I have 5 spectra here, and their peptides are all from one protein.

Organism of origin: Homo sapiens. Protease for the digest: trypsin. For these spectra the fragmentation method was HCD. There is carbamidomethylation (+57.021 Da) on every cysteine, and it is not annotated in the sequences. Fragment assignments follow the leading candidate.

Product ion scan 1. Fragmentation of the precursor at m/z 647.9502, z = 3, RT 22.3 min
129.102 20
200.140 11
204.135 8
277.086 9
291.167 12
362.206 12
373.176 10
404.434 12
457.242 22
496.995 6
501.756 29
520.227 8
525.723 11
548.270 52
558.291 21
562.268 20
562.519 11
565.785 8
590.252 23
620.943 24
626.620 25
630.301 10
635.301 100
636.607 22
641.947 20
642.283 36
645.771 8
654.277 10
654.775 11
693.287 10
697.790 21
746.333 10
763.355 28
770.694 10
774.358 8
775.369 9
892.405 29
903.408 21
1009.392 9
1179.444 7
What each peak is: 129.102: y1-H2O | 200.140: b2 | 204.135: y2 | 277.086: int(EM[Oxidation]) | 291.167: y3 | 362.206: y4 | 373.176: y8-H2O++ | 457.242: b4 | 520.227: y10++ | 525.723: b9++ | 548.270: y6 | 558.291: b5 | 590.252: b10++ | 626.620: precursor-CH4SO+++ | 635.301: y7 | 641.947: precursor-H2O+++ | 642.283: precursor-NH3+++ | 654.277: b11++ | 654.775: b11++ iso1 | 697.790: b12++ | 746.333: y8-NH3 | 763.355: y8 | 774.358: b7 | 892.405: y9 | 903.408: b8
Candidate: AKQETSEEM[Oxidation]EQSGEASGK
Assignment confidence: 99%
Alternative assignments: none close

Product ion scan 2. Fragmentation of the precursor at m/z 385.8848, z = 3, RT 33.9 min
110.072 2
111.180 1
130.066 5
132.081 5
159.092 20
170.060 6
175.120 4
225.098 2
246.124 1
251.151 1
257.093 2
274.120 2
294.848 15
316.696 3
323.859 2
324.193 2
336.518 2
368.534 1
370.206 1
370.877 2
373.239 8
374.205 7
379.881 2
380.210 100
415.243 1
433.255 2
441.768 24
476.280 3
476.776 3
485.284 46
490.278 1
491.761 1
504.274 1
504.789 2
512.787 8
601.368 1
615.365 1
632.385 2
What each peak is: 110.072: imm. H | 159.092: imm. W | 175.120: y1 | 225.098: int(SH) | 246.124: a2 | 251.151: int(HL) | 274.120: b2 | 294.848: y7+++ | 316.696: y5++ | 323.859: y8+++ | 324.193: y8+++ iso1 | 373.239: y6++ | 379.881: precursor-H2O+++ | 380.210: precursor-NH3+++ | 415.243: y3-NH3 | 433.255: y7-NH3++ | 441.768: y7++ | 476.280: y8-H2O++ | 476.776: y8-NH3++ | 485.284: y8++ | 615.365: y5-NH3 | 632.385: y5
Candidate: WSHLSLTRR
Assignment confidence: 99%
Alternative assignments: none close

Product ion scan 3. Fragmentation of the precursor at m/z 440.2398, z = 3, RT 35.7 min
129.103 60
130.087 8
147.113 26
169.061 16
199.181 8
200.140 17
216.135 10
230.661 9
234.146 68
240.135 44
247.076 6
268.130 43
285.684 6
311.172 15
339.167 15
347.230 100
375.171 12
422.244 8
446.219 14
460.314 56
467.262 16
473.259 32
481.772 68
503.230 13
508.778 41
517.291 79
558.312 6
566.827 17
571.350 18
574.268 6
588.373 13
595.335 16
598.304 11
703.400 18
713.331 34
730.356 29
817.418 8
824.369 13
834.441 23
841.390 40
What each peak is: 129.103: y1-H2O | 130.087: y1-NH3 | 147.113: y1 | 169.061: b2-H2O | 200.140: int(AK) | 216.135: y2-H2O | 230.661: y4++ | 234.146: y2 | 247.076: int(MD) | 268.130: b3-H2O | 285.684: y5-H2O++ | 339.167: b4-H2O | 347.230: y3 | 375.171: int(KMD) | 460.314: y4 | 467.262: b5-H2O | 473.259: y8-NH3++ | 481.772: y8++ | 503.230: int(KMDQ) | 508.778: y9-NH3++ | 517.291: y9++ | 558.312: y10-NH3++ | 566.827: y10++ | 571.350: y5-NH3 | 588.373: y5 | 595.335: y11++ | 598.304: b6-H2O | 703.400: y6 | 713.331: b7-H2O | 817.418: y7-NH3 | 834.441: y7 | 841.390: b8-H2O
Candidate: EGVAKMDQIISK
Assignment confidence: 99%
Alternative assignments: none close

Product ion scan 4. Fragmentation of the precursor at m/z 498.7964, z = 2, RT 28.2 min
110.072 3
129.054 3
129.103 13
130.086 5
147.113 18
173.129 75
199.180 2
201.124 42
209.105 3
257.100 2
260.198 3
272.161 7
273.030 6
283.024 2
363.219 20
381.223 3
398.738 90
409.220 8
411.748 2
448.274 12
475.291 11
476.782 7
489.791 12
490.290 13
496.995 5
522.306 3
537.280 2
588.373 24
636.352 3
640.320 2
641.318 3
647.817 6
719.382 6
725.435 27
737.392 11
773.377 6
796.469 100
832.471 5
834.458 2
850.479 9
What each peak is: 110.072: imm. H | 129.103: y1-H2O | 130.086: y1-NH3 | 147.113: y1 | 173.129: a2 | 201.124: b2 | 209.105: int(AH) | 260.198: y2 | 272.161: b3 | 363.219: y6++ | 381.223: a4 | 398.738: y7++ | 409.220: b4 | 448.274: y8++ | 475.291: y4 | 489.791: precursor-H2O++ | 490.290: precursor-H2O++ iso1 | 522.306: b5 | 588.373: y5 | 636.352: b6 | 719.382: b7-H2O | 725.435: y6 | 737.392: b7 | 796.469: y7 | 832.471: b8-H2O | 850.479: b8
Candidate: TVAHLNTLK
Assignment confidence: 99%
Alternative assignments: none close

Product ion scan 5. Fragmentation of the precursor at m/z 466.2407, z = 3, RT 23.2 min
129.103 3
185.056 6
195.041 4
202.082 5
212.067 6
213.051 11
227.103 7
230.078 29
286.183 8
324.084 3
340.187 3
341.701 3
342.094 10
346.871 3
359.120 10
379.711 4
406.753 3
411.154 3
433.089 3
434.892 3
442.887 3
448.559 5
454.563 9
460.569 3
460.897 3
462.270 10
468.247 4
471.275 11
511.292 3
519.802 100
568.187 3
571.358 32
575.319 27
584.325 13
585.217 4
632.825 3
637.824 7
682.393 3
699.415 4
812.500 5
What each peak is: 129.103: y1-H2O | 202.082: a2 | 212.067: b2-H2O | 213.051: b2-NH3 | 227.103: int(EP) | 230.078: b2 | 286.183: y5++ | 340.187: int(PEI) | 341.701: y6-NH3++ | 342.094: b3-NH3 | 346.871: y9+++ | 359.120: b3 | 406.753: y7++ | 460.569: precursor-NH3+++ | 462.270: y8-H2O++ | 468.247: int(PEIQ) | 471.275: y8++ | 511.292: y9-NH3++ | 519.802: y9++ | 568.187: b5-NH3 | 571.358: y5 | 575.319: y10-H2O++ | 584.325: y10++ | 585.217: b5 | 682.393: y6-NH3 | 699.415: y6 | 812.500: y7
Candidate: DNEPEIQPAQKK
Assignment confidence: 99%
Alternative assignments: none close

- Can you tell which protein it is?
  PiggyBac transposable element-derived protein 1 (PGBD1, Q96JS3).

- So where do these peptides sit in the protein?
  WSHLSLTRR (232-240), AKQETSEEMEQSGEASGK (270-287), TVAHLNTLK (307-315), DNEPEIQPAQKK (368-379), EGVAKMDQIISK (737-748).

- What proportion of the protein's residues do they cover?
  Covered residues: 60/809 (7%).